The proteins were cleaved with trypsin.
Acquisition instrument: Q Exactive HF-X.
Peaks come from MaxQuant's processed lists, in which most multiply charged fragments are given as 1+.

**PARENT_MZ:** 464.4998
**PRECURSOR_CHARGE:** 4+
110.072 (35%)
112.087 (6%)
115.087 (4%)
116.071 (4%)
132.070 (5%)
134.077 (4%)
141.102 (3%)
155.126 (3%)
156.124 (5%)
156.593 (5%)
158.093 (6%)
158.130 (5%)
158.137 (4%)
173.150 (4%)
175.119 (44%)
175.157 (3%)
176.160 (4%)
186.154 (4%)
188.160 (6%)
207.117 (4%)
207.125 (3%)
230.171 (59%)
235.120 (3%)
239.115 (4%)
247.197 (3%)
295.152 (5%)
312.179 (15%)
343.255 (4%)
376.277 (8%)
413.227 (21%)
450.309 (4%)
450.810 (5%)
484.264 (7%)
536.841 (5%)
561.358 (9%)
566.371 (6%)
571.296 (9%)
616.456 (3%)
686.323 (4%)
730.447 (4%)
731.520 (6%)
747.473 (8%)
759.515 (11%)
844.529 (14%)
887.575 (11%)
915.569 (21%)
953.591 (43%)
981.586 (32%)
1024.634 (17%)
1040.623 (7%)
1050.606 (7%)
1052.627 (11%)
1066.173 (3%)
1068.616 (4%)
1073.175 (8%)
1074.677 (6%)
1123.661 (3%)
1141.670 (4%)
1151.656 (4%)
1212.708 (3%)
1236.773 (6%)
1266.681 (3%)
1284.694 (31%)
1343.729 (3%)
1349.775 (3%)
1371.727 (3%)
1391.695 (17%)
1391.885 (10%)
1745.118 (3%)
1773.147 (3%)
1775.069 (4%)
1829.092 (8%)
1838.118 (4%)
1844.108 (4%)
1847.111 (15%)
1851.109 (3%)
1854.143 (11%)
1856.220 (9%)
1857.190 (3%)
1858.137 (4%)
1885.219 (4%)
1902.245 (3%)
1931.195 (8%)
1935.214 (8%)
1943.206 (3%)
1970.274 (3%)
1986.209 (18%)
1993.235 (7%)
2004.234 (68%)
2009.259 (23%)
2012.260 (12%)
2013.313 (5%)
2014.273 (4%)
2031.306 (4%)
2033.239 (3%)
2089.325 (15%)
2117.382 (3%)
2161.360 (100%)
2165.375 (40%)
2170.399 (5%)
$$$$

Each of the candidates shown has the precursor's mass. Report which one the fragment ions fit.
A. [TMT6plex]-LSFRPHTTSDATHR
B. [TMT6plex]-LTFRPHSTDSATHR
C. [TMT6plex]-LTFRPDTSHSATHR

Answer: B
How many b and y ions does each candidate match? 10 for A, 15 for B and 12 for C.

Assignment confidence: 99%
Fragment ions: {"230.171": "whole tag", "175.119": "y1", "953.591": "a6", "110.072": "H immonium", "981.586": "b6", "1284.694": "b9", "413.227": "y3", "312.179": "y2", "844.529": "b5", "571.296": "y5", "747.473": "b4", "1050.606": "b7-H2O", "484.264": "y4", "1040.623": "a7", "112.087": "R-NH3 immonium", "158.093": "y1-NH3", "295.152": "y2-NH3", "156.593": "y2(2+)", "343.255": "b1", "730.447": "b4-NH3", "207.117": "y3(2+)", "686.323": "y6", "1068.616": "b7", "1151.656": "b8-H2O", "1371.727": "b10", "1266.681": "b9-H2O", "1343.729": "a10"}